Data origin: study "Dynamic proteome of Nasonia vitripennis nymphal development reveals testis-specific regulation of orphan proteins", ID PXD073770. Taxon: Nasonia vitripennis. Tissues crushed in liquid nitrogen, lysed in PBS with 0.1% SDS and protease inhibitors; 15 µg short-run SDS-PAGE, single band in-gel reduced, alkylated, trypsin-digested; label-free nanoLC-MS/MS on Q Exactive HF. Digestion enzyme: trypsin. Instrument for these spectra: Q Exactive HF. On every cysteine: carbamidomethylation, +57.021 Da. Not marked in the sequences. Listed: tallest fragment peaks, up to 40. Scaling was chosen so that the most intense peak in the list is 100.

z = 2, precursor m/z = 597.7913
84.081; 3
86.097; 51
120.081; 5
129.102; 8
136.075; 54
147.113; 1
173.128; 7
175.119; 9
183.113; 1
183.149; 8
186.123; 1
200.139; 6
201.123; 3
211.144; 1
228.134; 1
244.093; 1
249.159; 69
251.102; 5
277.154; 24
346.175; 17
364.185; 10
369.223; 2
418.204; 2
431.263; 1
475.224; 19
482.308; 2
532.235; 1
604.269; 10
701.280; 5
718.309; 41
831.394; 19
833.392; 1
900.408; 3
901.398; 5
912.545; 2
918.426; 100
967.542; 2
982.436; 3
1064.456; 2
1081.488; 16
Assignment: IYSINEGNER
Confidence: 0.99
Mods: none | Formula: C50H79N15O19 | Precursor mass error: +0.3 ppm | Matched intensity: 92% | Backbone bonds with an ion: 8 of 9 | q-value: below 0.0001 | Protein match: Fructose-1,6-bisphosphatase isozyme 2 (100114529, A0A7M7IPB6) | Organism: Nasonia vitripennis | Precursor neutral mass: 1193.568 Da | Order taken from the database: N8-E9
Fragment assignments:
ion	m/z
y1	175.119
y3	418.204
y4	475.224
y5	604.269
y6	718.309
y7	831.394
y8	918.426
y9	1081.488
b2	277.154
b3	364.185
y6-NH3	701.280
y8-H2O	900.408
y8-NH3	901.398
y9-NH3	1064.456
b3-H2O	346.175
a2	249.159
int SI-CO	173.128
int SI-H2O	183.113
int IN-CO	200.139
int SI	201.123
int IN	228.134
int NE	244.093
int YS	251.102
immonium L/I	86.097
immonium Y	136.075